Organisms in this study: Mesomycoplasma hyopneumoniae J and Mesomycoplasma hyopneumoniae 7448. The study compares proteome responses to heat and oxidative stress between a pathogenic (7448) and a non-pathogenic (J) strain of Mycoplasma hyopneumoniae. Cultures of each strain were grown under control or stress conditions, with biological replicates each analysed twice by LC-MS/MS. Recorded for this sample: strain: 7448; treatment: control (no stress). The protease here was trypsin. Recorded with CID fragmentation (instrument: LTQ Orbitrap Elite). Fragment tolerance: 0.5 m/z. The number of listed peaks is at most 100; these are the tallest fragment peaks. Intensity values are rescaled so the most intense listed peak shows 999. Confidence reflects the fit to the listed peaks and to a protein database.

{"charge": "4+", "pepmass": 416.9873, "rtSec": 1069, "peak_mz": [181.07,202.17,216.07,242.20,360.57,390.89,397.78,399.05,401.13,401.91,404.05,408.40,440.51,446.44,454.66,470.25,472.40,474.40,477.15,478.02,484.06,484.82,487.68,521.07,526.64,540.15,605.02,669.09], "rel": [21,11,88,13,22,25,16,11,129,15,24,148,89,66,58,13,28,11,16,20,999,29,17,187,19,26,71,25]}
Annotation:
216.07 → b2
446.44 → y11^3
484.06 → y8^2 or y12^3
521.07 → y13-H2O^3 or y13-NH3^3
605.02 → y10^2
669.09 → y11^2
Best hit: SQIQELIKAKDYTK (prob. 99%)
Molecular formula: C74H125N19O24
Monoisotopic mass: 1663.9145 Da
Share of listed intensity explained: 65%
Cleavages seen: 3 of 13
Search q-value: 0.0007
From protein: Putative P216 surface protein (MHJ_0493, Q4A9J2)
Protein positions: 594-607
Order not shown by the fragments: S1-Q2, E5-K14